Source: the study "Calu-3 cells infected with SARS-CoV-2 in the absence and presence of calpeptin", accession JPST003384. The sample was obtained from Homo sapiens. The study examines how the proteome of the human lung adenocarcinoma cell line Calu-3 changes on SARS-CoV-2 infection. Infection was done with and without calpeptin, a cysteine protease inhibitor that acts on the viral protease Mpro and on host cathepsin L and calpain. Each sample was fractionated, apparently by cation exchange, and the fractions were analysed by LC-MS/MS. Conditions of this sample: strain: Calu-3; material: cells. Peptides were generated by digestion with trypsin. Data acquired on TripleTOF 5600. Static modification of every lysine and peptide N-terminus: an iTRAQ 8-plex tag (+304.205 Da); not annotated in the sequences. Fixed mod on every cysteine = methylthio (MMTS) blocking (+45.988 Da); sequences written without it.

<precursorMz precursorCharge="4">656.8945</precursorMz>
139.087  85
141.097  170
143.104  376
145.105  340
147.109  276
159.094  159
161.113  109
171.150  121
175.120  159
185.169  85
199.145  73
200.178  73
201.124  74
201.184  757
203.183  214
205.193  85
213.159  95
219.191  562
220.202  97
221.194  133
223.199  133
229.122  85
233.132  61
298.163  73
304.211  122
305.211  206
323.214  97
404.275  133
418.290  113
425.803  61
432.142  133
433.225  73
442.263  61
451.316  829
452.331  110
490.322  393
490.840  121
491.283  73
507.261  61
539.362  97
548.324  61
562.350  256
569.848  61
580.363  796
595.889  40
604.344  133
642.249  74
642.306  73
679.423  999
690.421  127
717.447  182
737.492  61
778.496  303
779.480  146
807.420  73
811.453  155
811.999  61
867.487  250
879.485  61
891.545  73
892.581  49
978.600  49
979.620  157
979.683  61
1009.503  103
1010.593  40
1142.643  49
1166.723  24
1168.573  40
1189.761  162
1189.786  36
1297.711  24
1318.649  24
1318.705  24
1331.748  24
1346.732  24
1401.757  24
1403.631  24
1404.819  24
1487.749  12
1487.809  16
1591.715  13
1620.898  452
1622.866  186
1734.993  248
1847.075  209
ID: KLEPISNDDLLVVEK [0.98]
PTMs: only the fixed ones | Matched intensity: 38% | Taxon: Homo sapiens
Fragment assignments:
* 679.42 = y3
* 451.32 = y1
* 580.36 = y2
* 1620.90 = b9
* 490.32 = b3²⁺
* 778.50 = y4
* 562.35 = y2-H2O
* 867.49 = b10²⁺
* 1847.08 = b11
* 305.21 = whole tag
* 979.62 = b3
* 425.80 = b2²⁺
* 879.49 = y13-NH3²⁺
* 1189.79 = b5
* 1331.75 = y9-NH3